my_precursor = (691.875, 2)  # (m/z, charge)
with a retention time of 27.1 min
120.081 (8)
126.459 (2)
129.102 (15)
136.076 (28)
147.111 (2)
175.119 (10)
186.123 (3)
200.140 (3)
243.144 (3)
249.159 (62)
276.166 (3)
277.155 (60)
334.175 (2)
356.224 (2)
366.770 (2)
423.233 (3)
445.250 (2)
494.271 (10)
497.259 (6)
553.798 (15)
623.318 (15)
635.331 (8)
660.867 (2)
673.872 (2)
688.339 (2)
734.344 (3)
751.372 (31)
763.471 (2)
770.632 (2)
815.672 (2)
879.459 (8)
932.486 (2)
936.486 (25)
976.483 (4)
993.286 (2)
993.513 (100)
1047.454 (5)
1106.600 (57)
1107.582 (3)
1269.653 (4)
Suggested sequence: IYIGGKQEAFTR
Confidence: 0.99
Alternative assignments: none
Modifications: none
Elemental formula: C63H99N17O18
Theoretical neutral mass: 1381.7354 Da
Share of listed intensity explained: 91%
Backbone bonds with an ion: 11 of 11
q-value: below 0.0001
Protein match: NADP-dependent oxidoreductase domain-containing protein (SMACR_09251, A0A8S8ZJJ8)
Location: 94-105
Protein's organism: Sordaria macrospora
Observed mass: 1381.735 Da
Residues the ladder does not order: none
Peak identities:
- 120.08: immonium F
- 136.08: immonium Y
- 175.12: y1
- 186.12: int. GK
- 243.14: int. GGK
- 249.16: a2
- 276.17: y2
- 277.16: b2
- 334.18: int. YIG
- 423.23: y3
- 445.25: b8^2
- 494.27: y4
- 497.26: y9^2
- 553.80: y10^2
- 623.32: y5
- 635.33: y11^2
- 734.34: y6-17
- 751.37: y6
- 879.46: y7
- 936.49: y8
- 976.48: y9-17
- 993.51: y9
- 1106.60: y10
- 1107.58: b10
- 1269.65: y11

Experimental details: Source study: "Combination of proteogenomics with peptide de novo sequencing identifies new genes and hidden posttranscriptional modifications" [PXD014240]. The sample is from Sordaria macrospora. Protein cleavage by trypsin.